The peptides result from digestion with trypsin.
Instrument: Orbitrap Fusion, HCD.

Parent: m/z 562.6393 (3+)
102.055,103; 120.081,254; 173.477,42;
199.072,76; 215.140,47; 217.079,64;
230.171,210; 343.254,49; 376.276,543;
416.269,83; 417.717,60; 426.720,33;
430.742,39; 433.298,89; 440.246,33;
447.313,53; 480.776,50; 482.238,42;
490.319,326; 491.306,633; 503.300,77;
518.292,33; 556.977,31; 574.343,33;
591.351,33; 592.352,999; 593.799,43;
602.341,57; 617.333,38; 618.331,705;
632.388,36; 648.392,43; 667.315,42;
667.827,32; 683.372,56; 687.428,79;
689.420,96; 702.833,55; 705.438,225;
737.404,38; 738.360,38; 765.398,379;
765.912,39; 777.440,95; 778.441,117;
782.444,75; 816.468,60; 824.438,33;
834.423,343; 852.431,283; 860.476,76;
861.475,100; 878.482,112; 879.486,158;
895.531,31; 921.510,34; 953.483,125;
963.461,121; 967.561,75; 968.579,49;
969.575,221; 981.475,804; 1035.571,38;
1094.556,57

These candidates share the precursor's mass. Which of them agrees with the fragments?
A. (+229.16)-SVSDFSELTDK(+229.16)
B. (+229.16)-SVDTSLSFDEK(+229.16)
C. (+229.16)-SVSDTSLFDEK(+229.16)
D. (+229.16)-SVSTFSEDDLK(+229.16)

Chosen: A ((+229.16)-SVSDFSELTDK(+229.16)).

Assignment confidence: 99%
Fragment annotation: 376.276 y1; 491.306 y2; 592.352 y3; 705.438 y4; 921.510 y6; 416.269 b2; 503.300 b3; 618.331 b4; 765.398 b5; 852.431 b6; 981.475 b7; 1094.556 b8; 574.343 y3-H2O; 687.428 y4-H2O; 816.468 y5-H2O; 834.423 b6-H2O; 963.461 b7-H2O; 737.404 a5; 824.438 a6; 953.483 a7; 215.140 int(LT); 102.055 immonium E; 120.081 immonium F; 230.171 whole tag